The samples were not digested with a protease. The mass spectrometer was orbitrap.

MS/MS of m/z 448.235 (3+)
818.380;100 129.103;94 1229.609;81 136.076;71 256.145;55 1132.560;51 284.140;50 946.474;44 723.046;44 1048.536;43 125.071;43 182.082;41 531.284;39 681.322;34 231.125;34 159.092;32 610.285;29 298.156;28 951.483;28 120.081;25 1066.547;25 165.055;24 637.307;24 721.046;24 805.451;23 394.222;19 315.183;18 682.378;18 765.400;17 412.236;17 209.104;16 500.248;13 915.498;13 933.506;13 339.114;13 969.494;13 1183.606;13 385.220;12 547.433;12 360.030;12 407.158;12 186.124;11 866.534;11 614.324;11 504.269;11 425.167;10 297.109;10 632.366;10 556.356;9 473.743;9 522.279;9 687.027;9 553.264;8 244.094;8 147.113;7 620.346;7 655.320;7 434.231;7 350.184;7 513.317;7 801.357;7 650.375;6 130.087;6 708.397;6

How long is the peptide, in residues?
11 residues long.

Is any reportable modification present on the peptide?
No, nothing to report.

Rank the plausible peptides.
1. IPWKHAGKQDY, 0.99

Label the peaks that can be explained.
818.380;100[y7] 129.103;94[n/a] 1229.609;81[y10] 136.076;71[imm(Y)] 256.145;55[n/a] 1132.560;51[y9] 284.140;50[n/a] 946.474;44[y8] 723.046;44[n/a] 1048.536;43[n/a] 125.071;43[n/a] 182.082;41[y1] 531.284;39[n/a] 681.322;34[y6] 231.125;34[n/a] 159.092;32[imm(W)] 610.285;29[y5] 298.156;28[n/a] 951.483;28[n/a] 120.081;25[n/a] 1066.547;25[n/a] 165.055;24[n/a] 637.307;24[n/a] 721.046;24[n/a] 805.451;23[n/a] 394.222;19[int. KHAG] 315.183;18[n/a] 682.378;18[n/a] 765.400;17[n/a] 412.236;17[int. PWK] 209.104;16[n/a] 500.248;13[n/a] 915.498;13[n/a] 933.506;13[n/a] 339.114;13[n/a] 969.494;13[n/a] 1183.606;13[n/a] 385.220;12[int. AGKQ] 547.433;12[n/a] 360.030;12[n/a] 407.158;12[y3-H2O] 186.124;11[n/a] 866.534;11[n/a] 614.324;11[n/a] 504.269;11[n/a] 425.167;10[y3] 297.109;10[y2] 632.366;10[n/a] 556.356;9[n/a] 473.743;9[y8++] 522.279;9[n/a] 687.027;9[n/a] 553.264;8[y4] 244.094;8[n/a] 147.113;7[n/a] 620.346;7[n/a] 655.320;7[n/a] 434.231;7[n/a] 350.184;7[n/a] 513.317;7[n/a] 801.357;7[y7-NH3] 650.375;6[n/a] 130.087;6[n/a] 708.397;6[n/a]

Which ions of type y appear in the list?
y1, y2, y3, y4, y5, y6, y7, y8, y9 and y10.

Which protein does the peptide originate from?
Interferon regulatory factor 4 (IRF4, Q15306), residues 52 to 62 (shared; other genes: 1).